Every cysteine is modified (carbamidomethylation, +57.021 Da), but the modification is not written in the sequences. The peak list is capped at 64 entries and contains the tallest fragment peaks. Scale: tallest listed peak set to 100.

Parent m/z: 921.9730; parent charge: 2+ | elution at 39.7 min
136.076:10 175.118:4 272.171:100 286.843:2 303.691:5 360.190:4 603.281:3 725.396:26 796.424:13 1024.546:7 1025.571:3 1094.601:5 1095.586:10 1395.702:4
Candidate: LTYAGNEANLAPVAADPR
Reliability: strong
Alternatives: none in contention
Modifications: none | Chemical formula: C80H127N23O27 | Monoisotopic mass: 1841.9272 Da | Precursor mass error: +2.3 ppm | Explained intensity: 84% | Backbone bonds with an ion: 5 of 17 | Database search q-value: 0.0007 | Protein: dTDP-glucose 4,6-dehydratase (RAM_05125, A0A9R0NS09) | Organism: Amycolatopsis mediterranei | Measured neutral mass: 1841.931 Da | Order not fixed by the main ion series: L1-E7, A8-L10, P12-D16
Annotated peaks: 175.118 (y1), 272.171 (y2), 725.396 (y7), 796.424 (y8), 1094.601 (y11), 360.190 (b3-H2O), 603.281 (b6-NH3), 136.076 (Y immonium)

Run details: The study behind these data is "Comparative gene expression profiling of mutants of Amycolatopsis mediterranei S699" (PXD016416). organism=Amycolatopsis mediterranei S699. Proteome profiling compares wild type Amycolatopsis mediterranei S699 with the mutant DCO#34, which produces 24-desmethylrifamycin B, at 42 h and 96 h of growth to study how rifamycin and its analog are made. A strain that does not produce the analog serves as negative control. Recorded for this sample: material: cells. The sample was digested using trypsin. The mass spectrometer used for acquisition was Q Exactive.